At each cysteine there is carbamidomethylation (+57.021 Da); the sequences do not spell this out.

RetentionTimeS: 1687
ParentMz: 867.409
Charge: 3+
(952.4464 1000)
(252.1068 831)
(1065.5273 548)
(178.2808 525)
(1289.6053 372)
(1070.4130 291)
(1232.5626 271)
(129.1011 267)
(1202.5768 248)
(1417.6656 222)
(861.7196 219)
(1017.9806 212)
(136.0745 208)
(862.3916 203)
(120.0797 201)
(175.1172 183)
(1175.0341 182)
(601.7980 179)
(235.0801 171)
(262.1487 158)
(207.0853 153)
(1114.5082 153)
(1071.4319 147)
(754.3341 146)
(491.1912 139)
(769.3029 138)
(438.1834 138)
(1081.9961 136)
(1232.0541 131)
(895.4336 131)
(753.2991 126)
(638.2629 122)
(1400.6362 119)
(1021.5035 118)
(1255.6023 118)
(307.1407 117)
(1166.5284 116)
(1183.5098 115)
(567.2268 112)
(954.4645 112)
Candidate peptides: {"HNWEAMTEAIQSHIGSLNWGYR": "99%"}
Molecular formula: C115H166N34O34S
Cleavages seen: 13 of 21
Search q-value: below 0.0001
Measured neutral mass: 2599.205 Da
What each peak is: 136.0745 is imm. Y, 175.1172 is y1+, 235.0801 is b2-NH3+, 252.1068 is b2+, 438.1834 is b3+, 491.1912 is b8-H2O++, 567.2268 is b4+, 601.7980 is y10++, 638.2629 is b5+, 769.3029 is b6+, 861.7196 is prec-NH3+++, 895.4336 is y7+, 952.4464 is y8+, 1065.5273 is y9+, 1070.4130 is b9+, 1081.9961 is y19++, 1166.5284 is y20-NH3++, 1175.0341 is y20++, 1183.5098 is b10+, 1232.0541 is y21++, 1232.5626 is y21++ isotope, 1417.6656 is y12+

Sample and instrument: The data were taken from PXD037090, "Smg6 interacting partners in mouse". Species of origin: Mus musculus. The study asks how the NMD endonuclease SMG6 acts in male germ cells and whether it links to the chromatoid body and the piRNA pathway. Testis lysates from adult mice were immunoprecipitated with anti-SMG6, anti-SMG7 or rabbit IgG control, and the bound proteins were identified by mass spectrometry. The sample: material: chromatoid body from testis; genotype: Smg6 germ-cell conditional knockout (Ngn3-Cre); extract: DDX4 immunoprecipitation (chromatoid body isolation). Proteins were subjected to digestion with trypsin. MS instrument: LTQ Orbitrap Elite | fragmentation: HCD.